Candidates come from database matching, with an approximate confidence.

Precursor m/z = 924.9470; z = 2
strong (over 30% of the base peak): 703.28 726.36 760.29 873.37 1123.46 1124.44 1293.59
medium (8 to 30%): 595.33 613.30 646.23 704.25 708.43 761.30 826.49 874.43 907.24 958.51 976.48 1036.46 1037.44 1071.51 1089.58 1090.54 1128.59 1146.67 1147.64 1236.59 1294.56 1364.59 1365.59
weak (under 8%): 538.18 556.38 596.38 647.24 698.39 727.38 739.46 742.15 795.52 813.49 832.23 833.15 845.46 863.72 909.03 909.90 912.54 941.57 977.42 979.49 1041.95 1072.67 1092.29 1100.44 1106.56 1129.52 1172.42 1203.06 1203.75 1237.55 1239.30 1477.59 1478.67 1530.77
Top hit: ELELAGISYLGGPDDGDK - 99%
Mods: none
Formula: C80H125N19O31
Explained intensity: 86%
Cleavages seen: 11 of 17
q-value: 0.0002
Taxon: Ceratopteris richardii
Stretches of unproven order: E1-E3, P13-D15, G16-K18
Fragment assignments:
b5-H2O: 538.18
b5: 556.38
b6-H2O: 595.33
b6-H2O isotope: 596.38
b6: 613.30
y6: 646.23
a7: 698.39
y7: 703.28
y7 isotope: 704.25
b7-H2O: 708.43
b7: 726.36
b7 isotope: 727.38
y15++: 739.46
y8: 760.29
y8 isotope: 761.30
b8: 813.49
y9: 873.37
y9 isotope: 874.43
b9-H2O: 958.51
b9: 976.48
b9 isotope: 977.42
y10: 1036.46
y10 isotope: 1037.44
b10-H2O: 1071.51
b10-H2O isotope: 1072.67
b10: 1089.58
b10 isotope: 1090.54
y11: 1123.46
y11 isotope: 1124.44
b11-H2O: 1128.59
b11-H2O isotope: 1129.52
b11: 1146.67
b11 isotope: 1147.64
b12: 1203.75
y12: 1236.59
y12 isotope: 1237.55
y13: 1293.59
y13 isotope: 1294.56
y14: 1364.59
y14 isotope: 1365.59
b15: 1530.77

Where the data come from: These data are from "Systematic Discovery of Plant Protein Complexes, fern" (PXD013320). Sample from Ceratopteris richardii. Sample details: run type: fraction series; material: frond extract; extract: native extract, size exclusion chromatography. The peptides come from proteins digested with trypsin. The spectra were recorded on Orbitrap Fusion. Expect fragment mass errors of up to 0.5 m/z.